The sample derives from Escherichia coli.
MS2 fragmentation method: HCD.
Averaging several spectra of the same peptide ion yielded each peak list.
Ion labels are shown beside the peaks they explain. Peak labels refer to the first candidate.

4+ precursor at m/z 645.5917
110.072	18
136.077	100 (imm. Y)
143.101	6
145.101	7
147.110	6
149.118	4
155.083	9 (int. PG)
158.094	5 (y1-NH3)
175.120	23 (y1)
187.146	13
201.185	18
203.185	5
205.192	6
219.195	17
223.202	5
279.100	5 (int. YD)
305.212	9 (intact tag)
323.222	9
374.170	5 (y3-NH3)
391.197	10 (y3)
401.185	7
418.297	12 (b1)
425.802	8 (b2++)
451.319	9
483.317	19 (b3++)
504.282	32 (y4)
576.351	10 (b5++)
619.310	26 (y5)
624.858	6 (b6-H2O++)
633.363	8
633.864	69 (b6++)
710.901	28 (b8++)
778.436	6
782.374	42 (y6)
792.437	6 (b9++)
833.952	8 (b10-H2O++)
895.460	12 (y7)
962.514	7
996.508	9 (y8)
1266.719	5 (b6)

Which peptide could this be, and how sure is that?
[+304.2054]-LK[+304.2054]DGEDPGYTLYDLSER, probability 99%

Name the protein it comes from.
Glutamate decarboxylase alpha (gadA, P69908), residues 382 to 398 (not unique: other genes encoding it, 1).

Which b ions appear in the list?
b1, b2, b3, b5, b6, b8 and b9.